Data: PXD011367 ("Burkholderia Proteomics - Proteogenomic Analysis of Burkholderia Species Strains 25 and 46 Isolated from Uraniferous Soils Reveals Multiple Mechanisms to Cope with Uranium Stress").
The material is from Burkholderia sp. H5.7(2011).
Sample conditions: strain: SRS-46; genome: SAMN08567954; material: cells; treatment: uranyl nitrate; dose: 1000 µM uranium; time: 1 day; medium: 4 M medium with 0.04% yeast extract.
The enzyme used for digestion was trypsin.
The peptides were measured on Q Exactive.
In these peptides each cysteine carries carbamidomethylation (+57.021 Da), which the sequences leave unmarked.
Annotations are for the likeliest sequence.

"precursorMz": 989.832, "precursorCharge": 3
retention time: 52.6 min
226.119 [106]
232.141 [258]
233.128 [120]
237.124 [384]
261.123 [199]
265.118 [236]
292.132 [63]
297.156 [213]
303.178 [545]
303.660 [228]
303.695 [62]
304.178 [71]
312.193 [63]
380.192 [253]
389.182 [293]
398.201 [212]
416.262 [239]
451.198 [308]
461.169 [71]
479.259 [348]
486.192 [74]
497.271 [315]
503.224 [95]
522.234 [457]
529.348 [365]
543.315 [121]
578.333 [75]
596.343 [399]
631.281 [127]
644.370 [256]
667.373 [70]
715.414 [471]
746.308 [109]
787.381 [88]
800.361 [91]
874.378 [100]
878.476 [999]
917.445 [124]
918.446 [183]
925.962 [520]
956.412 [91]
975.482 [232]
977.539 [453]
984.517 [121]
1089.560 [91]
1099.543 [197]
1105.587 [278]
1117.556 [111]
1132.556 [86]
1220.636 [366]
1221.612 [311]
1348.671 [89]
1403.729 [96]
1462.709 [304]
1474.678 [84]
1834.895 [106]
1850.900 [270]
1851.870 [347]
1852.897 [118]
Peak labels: 226.119 is int PAG | 232.141 is y2 | 233.128 is int PY-CO | 237.124 is a2 | 261.123 is int PY | 265.118 is b2 | 292.132 is int YQ | 297.156 is int APAG | 303.178 is y3 | 389.182 is int PYQ | 398.201 is int PAGAT | 416.262 is y4 | 451.198 is b3 | 486.192 is int QNQD | 497.271 is int PAGATV | 503.224 is int PYQN | 522.234 is b4 | 529.348 is y5 | 631.281 is int PYQNQ | 644.370 is y6 | 715.414 is y7 | 746.308 is int PYQNQD | 787.381 is y14-NH3^2 | 800.361 is b8-H2O | 878.476 is y8 | 917.445 is y16-NH3^2 | 925.962 is y16^2 | 975.482 is y17^2 | 977.539 is y9 | 1099.543 is b11-H2O | 1105.587 is y10 | 1117.556 is b11 | 1220.636 is y11 | 1348.671 is y12 | 1462.709 is y13 | 1850.900 is y16
Top candidate: TYWAPAGATVVPYQNQDQVYADLIAGR [0.99]
Elemental formula: C135H199N35O41 | Bonds covered: 17 of 26 | Observed mass: 2966.474 Da | Order not fixed by the main ion series: T1-Y2, P5-V10, P12-Q14, G26-R27